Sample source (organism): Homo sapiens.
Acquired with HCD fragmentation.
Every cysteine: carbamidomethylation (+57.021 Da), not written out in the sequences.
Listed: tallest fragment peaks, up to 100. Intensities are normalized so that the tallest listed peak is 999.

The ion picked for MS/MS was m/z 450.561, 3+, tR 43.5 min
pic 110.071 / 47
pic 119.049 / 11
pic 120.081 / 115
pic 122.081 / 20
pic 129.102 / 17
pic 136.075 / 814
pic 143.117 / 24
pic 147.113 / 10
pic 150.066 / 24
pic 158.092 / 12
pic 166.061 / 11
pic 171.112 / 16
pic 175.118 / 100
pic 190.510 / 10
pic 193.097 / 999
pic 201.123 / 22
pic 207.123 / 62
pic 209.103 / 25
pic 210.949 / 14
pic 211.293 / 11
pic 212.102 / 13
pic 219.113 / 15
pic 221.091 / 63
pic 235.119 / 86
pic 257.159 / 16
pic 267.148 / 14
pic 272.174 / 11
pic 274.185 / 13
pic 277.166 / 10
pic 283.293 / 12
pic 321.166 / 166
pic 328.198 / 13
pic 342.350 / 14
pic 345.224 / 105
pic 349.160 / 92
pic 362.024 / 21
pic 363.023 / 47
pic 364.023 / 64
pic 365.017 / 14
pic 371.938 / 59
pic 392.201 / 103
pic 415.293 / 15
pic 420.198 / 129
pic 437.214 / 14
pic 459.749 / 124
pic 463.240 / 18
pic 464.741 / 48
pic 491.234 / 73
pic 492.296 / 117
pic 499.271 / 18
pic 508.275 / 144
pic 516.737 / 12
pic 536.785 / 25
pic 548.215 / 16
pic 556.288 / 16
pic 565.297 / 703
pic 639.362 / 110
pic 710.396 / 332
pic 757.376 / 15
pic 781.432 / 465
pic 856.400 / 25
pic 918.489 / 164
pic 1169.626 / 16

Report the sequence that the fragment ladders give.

The neutral mass calculated from the precursor m/z 450.561 and charge 3+ is 1348.661 Da.

y-ion series, C-terminus onward, starting at 19.018 (water plus a proton):
y1 175.118: +156.100 = R
y2 274.185: +99.067 = V
y3 345.224: +71.039 = A
y4 492.296: +147.072 = F
y5 639.362: +147.066 = F
y6 710.396: +71.034 = A
y7 781.432: +71.036 = A
y8 918.489: +137.057 = H
Gap between the last y ion and the whole peptide (MH+): 431.18 = an unread stretch

Putting the steps together: [gap 431.18]HAAFFAVR. This is not a full sequence.

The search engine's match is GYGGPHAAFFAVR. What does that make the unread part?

- GYGGP: calculated 431.180, observed 431.18
The peptide's calculated mass is 1348.668 Da.

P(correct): 0.99
Peaks accounted for: {"193.10": "a2", "136.08": "immonium Y", "565.30": "y11²⁺", "781.43": "y7", "710.40": "y6", "918.49": "y8", "508.28": "y9²⁺", "459.75": "y8²⁺", "492.30": "y4", "120.08": "immonium F", "639.36": "y5", "345.22": "y3", "175.12": "y1", "349.16": "int GGPH", "235.12": "int PH", "221.09": "b2", "207.12": "int PH-CO", "110.07": "immonium H", "209.10": "int HA", "536.79": "y10²⁺", "143.12": "int AV-CO", "257.16": "y2-NH3", "171.11": "int AV", "219.11": "int AF", "437.21": "int AAFF", "274.19": "y2", "328.20": "y3-NH3", "212.10": "int GGP", "158.09": "y1-NH3"}